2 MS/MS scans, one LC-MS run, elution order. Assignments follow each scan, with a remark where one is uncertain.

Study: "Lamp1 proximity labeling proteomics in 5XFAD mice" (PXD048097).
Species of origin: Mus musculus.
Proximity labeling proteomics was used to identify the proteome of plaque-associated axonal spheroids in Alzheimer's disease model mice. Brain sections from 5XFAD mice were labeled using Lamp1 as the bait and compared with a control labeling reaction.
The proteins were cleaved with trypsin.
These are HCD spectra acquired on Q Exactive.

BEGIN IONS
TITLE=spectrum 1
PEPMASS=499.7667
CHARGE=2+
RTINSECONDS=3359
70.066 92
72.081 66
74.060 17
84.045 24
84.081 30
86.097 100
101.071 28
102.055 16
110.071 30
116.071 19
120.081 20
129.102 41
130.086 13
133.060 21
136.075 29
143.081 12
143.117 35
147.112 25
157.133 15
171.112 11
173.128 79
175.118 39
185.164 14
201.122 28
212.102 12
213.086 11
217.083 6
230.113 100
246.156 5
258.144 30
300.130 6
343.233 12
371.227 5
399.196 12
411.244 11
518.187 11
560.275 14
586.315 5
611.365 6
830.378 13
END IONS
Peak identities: no assignments
Putative peptide: unidentified

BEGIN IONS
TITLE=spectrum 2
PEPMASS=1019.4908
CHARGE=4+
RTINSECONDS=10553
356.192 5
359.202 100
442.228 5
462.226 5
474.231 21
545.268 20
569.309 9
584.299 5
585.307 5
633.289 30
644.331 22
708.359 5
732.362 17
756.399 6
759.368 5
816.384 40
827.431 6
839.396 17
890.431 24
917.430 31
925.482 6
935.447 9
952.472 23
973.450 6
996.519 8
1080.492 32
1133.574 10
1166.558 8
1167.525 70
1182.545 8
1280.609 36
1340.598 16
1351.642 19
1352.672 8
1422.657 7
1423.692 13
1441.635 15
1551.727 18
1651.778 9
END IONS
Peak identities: no assignments
Putative peptide: no peptide assigned